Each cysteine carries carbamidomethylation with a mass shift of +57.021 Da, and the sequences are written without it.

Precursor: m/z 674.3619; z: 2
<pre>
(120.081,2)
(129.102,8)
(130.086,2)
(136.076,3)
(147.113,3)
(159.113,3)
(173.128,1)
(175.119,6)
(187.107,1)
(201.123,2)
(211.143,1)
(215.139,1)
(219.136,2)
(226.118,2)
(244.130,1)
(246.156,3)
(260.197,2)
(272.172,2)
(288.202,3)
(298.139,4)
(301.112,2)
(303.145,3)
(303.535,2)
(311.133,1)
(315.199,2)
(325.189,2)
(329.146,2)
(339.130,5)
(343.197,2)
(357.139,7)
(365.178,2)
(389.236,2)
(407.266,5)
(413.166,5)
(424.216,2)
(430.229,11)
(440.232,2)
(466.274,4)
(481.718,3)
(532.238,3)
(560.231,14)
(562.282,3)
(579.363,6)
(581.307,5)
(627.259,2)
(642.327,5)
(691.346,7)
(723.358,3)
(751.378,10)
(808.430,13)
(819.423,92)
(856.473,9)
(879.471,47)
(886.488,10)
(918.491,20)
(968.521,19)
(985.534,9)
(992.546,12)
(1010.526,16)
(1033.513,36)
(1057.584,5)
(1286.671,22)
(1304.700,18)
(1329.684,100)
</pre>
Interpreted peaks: 147.113 y1; 260.197 y2; 407.266 y3; 819.423 y7; 918.491 y8; 1033.513 y9; 581.307 y10(2+); 187.107 b2; 315.199 b3; 430.229 b4; 129.102 y1-18; 130.086 y1-17; 159.113 a2; 298.139 int(PAE); 343.197 int(VKD); 413.166 int(PAED); 560.231 int(PAEDF); 120.081 immonium F
Putative peptide: SVKDVPAEDFIK [very high]
Chemical formula: C61H98N14O20; Calculated monoisotopic mass: 1346.7082 Da; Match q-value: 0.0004; Taxon: Chlamydomonas reinhardtii; Neutral mass: 1346.709 Da

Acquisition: Species sampled: Chlamydomonas reinhardtii. Sample details: material: cells, membrane-enriched pellet; treatment: control (UV-B blocked); time: 16 h; medium: High Salt Medium. Peptides were produced with trypsin as the protease. Data acquired on Q Exactive HF.